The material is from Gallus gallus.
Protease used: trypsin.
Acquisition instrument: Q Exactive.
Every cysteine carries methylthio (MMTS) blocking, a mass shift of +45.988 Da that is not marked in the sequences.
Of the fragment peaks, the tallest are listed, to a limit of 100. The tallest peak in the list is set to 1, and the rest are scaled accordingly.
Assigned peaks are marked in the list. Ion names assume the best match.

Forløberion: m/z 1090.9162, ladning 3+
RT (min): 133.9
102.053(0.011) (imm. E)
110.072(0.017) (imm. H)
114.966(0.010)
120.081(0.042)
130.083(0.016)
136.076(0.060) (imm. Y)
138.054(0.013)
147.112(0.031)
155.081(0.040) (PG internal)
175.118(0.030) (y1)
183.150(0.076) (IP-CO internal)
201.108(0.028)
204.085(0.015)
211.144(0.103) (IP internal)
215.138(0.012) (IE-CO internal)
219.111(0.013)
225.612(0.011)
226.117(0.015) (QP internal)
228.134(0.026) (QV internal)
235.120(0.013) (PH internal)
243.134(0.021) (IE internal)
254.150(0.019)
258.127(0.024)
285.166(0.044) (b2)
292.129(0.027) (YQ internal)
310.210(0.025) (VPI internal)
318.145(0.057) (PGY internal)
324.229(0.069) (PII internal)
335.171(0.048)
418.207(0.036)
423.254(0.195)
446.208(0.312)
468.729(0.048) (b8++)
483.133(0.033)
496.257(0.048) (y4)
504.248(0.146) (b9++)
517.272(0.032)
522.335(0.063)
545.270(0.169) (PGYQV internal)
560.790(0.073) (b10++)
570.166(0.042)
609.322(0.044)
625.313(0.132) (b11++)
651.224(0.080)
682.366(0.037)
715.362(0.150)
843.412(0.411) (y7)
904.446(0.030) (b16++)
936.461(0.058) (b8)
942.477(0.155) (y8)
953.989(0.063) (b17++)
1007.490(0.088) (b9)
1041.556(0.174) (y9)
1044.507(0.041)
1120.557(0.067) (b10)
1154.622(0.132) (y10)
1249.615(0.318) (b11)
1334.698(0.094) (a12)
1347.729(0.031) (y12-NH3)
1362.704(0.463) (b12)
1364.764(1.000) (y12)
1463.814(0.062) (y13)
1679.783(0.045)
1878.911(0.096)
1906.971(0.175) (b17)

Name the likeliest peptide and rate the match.
RQPPNVDEAIEIPGYQVPIIVVPSYPHSR [99%]

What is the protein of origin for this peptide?
Fibronectin (FN1, P11722), residues 2171 to 2199.

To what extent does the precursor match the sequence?
The m/z should be 1090.9138 in theory, so the error is +2.2 ppm.

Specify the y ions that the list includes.
y1, y4, y7, y8, y9, y10, y12 and y13.